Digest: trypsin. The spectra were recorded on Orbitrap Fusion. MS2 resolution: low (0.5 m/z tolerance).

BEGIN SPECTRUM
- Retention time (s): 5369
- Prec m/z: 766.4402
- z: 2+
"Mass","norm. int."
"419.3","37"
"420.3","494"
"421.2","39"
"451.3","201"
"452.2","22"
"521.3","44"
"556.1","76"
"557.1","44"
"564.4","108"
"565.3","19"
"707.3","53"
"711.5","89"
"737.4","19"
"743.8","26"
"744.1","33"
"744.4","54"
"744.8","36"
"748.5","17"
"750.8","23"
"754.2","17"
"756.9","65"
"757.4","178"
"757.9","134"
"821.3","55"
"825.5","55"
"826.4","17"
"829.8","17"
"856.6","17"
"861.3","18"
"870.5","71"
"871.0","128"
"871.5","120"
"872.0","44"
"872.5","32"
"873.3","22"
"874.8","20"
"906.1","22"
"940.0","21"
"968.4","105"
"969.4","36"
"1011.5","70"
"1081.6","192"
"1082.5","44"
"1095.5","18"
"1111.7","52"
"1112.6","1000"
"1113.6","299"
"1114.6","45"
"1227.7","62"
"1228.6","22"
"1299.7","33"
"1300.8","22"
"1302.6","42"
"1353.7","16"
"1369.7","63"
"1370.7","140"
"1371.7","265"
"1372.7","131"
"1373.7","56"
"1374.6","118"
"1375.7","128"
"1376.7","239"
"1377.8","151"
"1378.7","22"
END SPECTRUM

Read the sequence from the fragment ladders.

Since the precursor at m/z 766.4402 has charge 2+, its neutral mass is 1530.866 Da.

The y ions, taken from the C-terminus, build up from water plus a proton (19.018):
y1 451.3: +432.3 = K(+304.21)
y2 564.4: +113.1 = L/I
y3 711.5: +147.1 = F
y5 1011.5: +300.0 = a gap that could be H + Y, or N + W
y6 1112.6: +101.1 = T
Subtracting the last y ion from MH+: 419.3 = D with the terminal +304.21

Reading from the N-terminal end, the b series starts at a proton (1.007):
b1 420.3: +419.3 = D with the terminal +304.21
b2 521.3: +101.0 = T
b4 821.3: +300.0 = a gap that could be H + Y, or N + W
b5 968.4: +147.1 = F
b6 1081.6: +113.2 = L/I
Between the last b ion and the whole peptide (MH+ - H2O): 432.3 = K(+304.21)

Together the steps give [TMTpro]-DT[300.0 Da]FLK[TMTpro], with each open stretch written as its mass. L is written for L/I.

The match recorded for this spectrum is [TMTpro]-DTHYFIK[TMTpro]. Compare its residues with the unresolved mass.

300.0 = HY (calculated 300.122)
Peptide mass: 1530.869 Da (calculated).

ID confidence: confident
Assigned peaks:
| m/z | ion |
|---|---|
| 451.3 | y1 |
| 564.4 | y2 |
| 711.5 | y3 |
| 1011.5 | y5 |
| 1112.6 | y6 |
| 420.3 | b1 |
| 521.3 | b2 |
| 821.3 | b4 |
| 968.4 | b5 |
| 1081.6 | b6 |
| 757.4 | prec-H2O++ |
| 421.2 | b1 isotope |
| 452.2 | y1 isotope |
| 565.3 | y2 isotope |
| 969.4 | b5 isotope |
| 1082.5 | b6 isotope |
| 1113.6 | y6 isotope |